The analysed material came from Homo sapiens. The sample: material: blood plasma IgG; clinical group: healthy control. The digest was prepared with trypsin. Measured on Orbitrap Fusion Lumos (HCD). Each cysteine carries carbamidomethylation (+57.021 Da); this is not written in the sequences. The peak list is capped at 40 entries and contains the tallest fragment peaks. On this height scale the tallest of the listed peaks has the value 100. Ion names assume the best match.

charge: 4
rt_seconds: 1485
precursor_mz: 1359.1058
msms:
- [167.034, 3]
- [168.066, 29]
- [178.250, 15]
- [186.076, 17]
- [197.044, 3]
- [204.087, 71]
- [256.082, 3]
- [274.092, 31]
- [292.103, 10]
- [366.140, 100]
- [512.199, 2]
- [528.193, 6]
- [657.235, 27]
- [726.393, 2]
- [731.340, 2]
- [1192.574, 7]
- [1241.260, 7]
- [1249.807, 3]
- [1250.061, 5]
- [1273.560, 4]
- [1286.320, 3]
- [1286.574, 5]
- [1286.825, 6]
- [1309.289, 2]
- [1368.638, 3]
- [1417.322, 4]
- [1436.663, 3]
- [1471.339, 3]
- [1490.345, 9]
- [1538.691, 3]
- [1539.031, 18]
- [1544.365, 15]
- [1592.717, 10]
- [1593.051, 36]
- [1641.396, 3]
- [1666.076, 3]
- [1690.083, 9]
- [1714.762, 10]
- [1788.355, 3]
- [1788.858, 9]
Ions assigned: none made
Candidate peptides: unknown
Observed mass: 5432.394 Da